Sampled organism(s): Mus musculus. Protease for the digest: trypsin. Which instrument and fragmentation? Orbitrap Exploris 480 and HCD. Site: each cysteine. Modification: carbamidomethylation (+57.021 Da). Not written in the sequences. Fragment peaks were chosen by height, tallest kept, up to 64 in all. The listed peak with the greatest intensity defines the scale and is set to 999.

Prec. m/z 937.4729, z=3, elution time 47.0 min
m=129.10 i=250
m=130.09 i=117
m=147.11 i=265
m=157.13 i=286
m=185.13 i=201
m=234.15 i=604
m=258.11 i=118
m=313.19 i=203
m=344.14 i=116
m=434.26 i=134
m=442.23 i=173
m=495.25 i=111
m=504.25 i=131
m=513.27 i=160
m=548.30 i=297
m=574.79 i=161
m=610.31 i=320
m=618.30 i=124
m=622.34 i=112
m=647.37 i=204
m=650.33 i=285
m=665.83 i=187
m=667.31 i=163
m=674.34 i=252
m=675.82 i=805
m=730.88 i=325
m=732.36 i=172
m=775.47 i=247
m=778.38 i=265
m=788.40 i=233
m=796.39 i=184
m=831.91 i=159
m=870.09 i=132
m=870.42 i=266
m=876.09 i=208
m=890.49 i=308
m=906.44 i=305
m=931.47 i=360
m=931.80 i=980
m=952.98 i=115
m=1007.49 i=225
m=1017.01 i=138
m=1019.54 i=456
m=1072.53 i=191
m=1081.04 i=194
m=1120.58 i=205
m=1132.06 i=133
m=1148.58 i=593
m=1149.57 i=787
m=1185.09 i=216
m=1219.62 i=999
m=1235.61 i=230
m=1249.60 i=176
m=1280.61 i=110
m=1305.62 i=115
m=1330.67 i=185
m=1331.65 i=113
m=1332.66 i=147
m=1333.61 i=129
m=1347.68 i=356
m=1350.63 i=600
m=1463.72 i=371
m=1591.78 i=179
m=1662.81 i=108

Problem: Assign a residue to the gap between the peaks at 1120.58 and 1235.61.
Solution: A difference of 115.03 is observed; it matches aspartate (D), residue mass 115.03.

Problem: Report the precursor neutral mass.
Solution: The neutral mass is 2809.397 Da, from (m/z − 1.00728) × 3.

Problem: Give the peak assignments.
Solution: 147.11 y1, 234.15 y2, 434.26 y4, 548.30 y5, 647.37 y6, 775.47 y7, 890.49 y8, 1019.54 y9, 1148.58 y10, 574.79 y10²⁺, 1219.62 y11, 610.31 y11²⁺, 1347.68 y12, 674.34 y12²⁺, 730.88 y13²⁺, 788.40 y14²⁺, 952.98 y17²⁺, 1017.01 y18²⁺, 1081.04 y19²⁺, 1149.57 y20²⁺, 1185.09 y21²⁺, 1249.60 y22²⁺, 876.09 y23³⁺, 185.13 b2, 313.19 b3, 442.23 b4, 513.27 b5, 650.33 b6, 778.38 b7, 906.44 b8, 1007.49 b9, 504.25 b9²⁺, 1120.58 b10, 1235.61 b11, 618.30 b11²⁺, 1350.63 b12, 675.82 b12²⁺, 1463.72 b13, 732.36 b13²⁺, 1591.78 b14, 796.39 b14²⁺, 1662.81 b15, 831.91 b15²⁺, 1132.06 b20²⁺, 129.10 y1-H2O, 130.09 y1-NH3, 665.83 y12-NH3²⁺, 1072.53 y19-NH3²⁺, 495.25 b9-H2O²⁺, 1333.61 b12-NH3, 667.31 b12-NH3²⁺, 1280.61 b23-NH3²⁺, 157.13 a2, 622.34 a6, 931.47 p-H2O³⁺, 931.80 p-NH3³⁺, 258.11 internal-QE, 344.14 internal-LDD

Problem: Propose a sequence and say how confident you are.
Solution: ALQEAHQQTLDDLQAEEDKVNSLSK
Match confidence: 90%